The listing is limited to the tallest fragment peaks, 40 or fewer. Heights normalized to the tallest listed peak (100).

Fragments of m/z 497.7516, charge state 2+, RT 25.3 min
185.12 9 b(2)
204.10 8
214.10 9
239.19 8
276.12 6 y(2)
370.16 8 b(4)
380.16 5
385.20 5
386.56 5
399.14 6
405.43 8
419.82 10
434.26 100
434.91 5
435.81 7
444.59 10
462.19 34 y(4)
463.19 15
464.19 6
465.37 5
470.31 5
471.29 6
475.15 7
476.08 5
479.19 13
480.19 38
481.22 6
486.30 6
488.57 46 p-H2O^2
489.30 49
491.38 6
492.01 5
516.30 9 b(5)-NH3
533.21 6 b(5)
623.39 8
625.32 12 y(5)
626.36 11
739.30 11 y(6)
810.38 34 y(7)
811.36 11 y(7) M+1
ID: LAANYGETR
Assignment confidence: almost certain
Calculated mass: 993.4880 Da
Explained intensity: 33%
Backbone bonds with an ion: 5 of 8
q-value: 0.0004
Cleavage: one end was not made by the enzyme

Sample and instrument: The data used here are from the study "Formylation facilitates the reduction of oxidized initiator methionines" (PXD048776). The sample is from Escherichia coli. Sample conditions: method: C18 nanoLC, Orbitrap Fusion Lumos, positive mode, DDA CID. The protein sample was treated with trypsin for digestion. Spectra were acquired by CID fragmentation. Fragment masses are of low resolution, good to about 0.5 m/z.